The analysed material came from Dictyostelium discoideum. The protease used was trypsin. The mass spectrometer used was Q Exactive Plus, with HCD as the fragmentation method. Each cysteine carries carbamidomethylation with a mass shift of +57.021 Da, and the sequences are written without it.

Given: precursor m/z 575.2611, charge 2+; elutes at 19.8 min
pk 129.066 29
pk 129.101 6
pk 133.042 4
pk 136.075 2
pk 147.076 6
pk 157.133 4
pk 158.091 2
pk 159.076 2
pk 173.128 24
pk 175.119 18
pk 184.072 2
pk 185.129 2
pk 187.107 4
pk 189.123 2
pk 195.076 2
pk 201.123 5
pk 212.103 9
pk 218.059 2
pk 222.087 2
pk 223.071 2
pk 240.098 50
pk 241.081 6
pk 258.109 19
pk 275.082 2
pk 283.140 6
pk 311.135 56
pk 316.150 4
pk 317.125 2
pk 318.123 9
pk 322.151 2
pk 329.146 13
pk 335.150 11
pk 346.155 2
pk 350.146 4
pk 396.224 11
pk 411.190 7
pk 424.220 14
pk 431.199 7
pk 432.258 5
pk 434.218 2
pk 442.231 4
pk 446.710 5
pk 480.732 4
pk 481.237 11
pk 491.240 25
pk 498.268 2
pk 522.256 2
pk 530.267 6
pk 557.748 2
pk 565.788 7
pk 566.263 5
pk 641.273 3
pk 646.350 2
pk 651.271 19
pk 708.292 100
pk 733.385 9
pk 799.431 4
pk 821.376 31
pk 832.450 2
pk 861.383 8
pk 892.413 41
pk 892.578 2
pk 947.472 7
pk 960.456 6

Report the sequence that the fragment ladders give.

Taking the precursor at m/z 575.2611 with its charge of 2+, we get a neutral mass of 1148.508 Da.

The y ions, taken from the C-terminus, build up from water plus a proton (19.018):
y1 175.119: +156.101 = R
y2 335.150: +160.031 = C(+57.02)
y3 434.218: +99.068 = V
y4 491.240: +57.022 = G
y5 651.271: +160.031 = C(+57.02)
y6 708.292: +57.021 = G
y7 821.376: +113.084 = L/I
y8 892.413: +71.037 = A
The gap from the last y ion to the whole peptide (MH+) is 257.10, which corresponds to a gap that may be A + W, or C(+57.02) + P, or E + Q (this step gives no order)

Reading from the N-terminal end, the b series starts at a proton (1.007):
b2 258.109: +257.102 = a gap that may be A + W, or C(+57.02) + P, or E + Q (this step gives no order)
b3 329.146: +71.037 = A
b4 442.231: +113.085 = L/I

Putting the steps together: <gap 257.102>ALGCGVCR. This is not a full sequence. Mass does not tell L from I, so L stands for either.

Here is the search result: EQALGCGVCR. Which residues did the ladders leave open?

Gap 257.102 -> EQ (257.101)
Total: 1148.507 Da calculated, 1148.508 Da from the precursor.

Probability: 99%
Matched peaks:
- y6, 708.292
- b3-H2O, 311.135
- b2-H2O, 240.098
- y8, 892.413
- y7, 821.376
- y4, 491.240
- y5, 651.271
- b2, 258.109
- y1, 175.119
- b4-H2O, 424.220
- b3, 329.146
- y2, 335.150
- b5-H2O, 481.237
- y2-NH3, 318.123
- y7++, 411.190
- b2-NH3, 241.081
- y8++, 446.710
- int AL-CO, 157.133
- b4, 442.231
- immonium C(cam), 133.042
- b6-H2O, 641.273
- int GC, 218.059
- int AL, 185.129
- y3, 434.218
- y1-NH3, 158.091
- int GCG, 275.082
Apparently also in the isolation window: SIDVSVDKER (2+), giving b2 201.123, b3 316.150, y3 432.258, y5 646.350, y6 733.385, y7 832.450